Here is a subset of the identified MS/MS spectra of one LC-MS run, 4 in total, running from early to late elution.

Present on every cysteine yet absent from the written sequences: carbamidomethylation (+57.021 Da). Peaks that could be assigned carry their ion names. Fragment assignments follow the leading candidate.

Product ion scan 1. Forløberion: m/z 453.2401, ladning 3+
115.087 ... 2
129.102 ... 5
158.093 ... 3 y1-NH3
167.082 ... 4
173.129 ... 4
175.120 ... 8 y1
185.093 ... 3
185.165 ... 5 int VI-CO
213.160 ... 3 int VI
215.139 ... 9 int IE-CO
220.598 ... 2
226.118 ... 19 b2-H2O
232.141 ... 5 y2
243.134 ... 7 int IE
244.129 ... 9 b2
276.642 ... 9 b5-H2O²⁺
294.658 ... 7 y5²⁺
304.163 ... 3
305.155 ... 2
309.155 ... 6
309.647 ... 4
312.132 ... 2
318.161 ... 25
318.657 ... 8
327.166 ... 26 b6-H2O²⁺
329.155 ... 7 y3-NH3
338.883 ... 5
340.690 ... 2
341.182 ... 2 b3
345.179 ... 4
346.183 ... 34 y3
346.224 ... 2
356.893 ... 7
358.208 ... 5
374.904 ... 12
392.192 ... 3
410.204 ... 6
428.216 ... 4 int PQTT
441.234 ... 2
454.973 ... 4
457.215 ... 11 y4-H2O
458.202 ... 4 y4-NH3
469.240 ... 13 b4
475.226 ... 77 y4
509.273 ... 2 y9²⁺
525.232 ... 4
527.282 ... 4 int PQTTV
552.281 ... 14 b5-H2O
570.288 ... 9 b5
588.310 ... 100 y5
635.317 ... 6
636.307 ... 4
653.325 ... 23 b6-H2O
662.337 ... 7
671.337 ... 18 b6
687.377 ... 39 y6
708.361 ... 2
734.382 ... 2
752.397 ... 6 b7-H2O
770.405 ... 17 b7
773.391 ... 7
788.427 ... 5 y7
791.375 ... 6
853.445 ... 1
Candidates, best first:
#1 KDPQTTVIENGR: 0.99
Elemental formula: C56H96N18O21
Organism: Homo sapiens
Observed mass: 1356.698 Da

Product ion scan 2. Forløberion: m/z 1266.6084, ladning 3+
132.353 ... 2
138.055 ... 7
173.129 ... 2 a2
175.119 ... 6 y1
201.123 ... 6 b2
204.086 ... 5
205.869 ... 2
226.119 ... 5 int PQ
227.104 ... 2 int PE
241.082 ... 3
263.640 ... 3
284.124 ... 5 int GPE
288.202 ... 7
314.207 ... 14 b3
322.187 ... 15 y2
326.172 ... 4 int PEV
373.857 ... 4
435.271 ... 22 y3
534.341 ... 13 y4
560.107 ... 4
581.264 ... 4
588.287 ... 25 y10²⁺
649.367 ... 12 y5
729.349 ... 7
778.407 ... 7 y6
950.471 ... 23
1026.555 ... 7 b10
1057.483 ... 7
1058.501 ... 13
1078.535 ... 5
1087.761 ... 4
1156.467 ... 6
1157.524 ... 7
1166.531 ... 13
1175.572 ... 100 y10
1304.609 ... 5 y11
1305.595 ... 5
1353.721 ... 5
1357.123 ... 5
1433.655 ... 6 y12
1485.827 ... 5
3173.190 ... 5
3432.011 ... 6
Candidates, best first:
#1 SLLVGGQELEGAQALGPEVQEEEEEPQGDEDVLFR isolated at M+1: 0.90
Elemental formula: C162H254N42O63
Organism: Homo sapiens
Observed mass: 3796.803 Da (M+1 peak)

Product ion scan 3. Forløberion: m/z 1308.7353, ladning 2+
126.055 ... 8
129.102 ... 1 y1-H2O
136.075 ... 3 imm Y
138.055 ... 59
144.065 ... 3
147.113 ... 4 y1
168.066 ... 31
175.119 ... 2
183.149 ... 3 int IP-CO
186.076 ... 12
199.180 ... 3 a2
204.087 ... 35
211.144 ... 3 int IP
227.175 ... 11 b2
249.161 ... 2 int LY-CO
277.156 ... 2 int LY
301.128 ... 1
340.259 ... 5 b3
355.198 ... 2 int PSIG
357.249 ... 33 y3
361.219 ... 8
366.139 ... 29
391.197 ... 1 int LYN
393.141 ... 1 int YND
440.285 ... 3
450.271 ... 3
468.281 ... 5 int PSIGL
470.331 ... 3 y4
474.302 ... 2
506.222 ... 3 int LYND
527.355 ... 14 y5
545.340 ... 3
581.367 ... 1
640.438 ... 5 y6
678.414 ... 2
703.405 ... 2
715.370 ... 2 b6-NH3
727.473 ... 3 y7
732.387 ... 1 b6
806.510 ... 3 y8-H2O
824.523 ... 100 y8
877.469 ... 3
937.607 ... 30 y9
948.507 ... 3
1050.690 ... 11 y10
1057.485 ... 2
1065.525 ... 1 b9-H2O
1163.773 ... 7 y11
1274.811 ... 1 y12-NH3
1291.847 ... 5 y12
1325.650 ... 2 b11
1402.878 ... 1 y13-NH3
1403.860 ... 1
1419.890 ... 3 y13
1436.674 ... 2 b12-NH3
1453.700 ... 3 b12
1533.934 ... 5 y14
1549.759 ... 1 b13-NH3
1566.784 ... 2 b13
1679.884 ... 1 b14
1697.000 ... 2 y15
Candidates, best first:
#1 LLLYNDSTYNQQLIIPSIGLPLK: 0.99
Elemental formula: C122H198N28O35
Organism: Homo sapiens
Observed mass: 2615.456 Da

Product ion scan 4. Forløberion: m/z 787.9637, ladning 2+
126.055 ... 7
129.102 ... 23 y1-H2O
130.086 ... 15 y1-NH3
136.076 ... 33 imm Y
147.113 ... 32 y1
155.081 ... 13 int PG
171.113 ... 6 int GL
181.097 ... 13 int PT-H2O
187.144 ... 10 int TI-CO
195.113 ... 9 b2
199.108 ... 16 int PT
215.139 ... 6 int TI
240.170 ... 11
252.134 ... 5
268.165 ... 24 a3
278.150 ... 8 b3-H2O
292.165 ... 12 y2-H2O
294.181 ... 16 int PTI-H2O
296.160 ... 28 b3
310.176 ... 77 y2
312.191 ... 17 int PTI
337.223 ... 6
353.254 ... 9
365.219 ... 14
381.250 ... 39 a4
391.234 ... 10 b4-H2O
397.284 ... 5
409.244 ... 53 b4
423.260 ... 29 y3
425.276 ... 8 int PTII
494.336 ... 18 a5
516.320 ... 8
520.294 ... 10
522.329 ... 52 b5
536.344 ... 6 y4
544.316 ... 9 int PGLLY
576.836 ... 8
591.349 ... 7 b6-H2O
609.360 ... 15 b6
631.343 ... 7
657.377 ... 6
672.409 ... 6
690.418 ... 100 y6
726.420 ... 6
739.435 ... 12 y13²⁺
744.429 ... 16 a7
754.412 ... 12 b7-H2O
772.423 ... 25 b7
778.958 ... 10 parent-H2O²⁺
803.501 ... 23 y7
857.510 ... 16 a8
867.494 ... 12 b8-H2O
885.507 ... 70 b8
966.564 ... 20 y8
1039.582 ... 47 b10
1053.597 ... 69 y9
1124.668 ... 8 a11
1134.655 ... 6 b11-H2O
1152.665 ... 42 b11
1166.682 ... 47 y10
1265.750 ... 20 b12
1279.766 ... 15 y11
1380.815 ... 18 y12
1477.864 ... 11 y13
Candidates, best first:
#1 PPTIISYLPGLLYK: 0.99
Elemental formula: C78H123N15O19
Organism: Homo sapiens
Observed mass: 1573.913 Da

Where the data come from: Organism(s): Homo sapiens. Acquired with HCD fragmentation.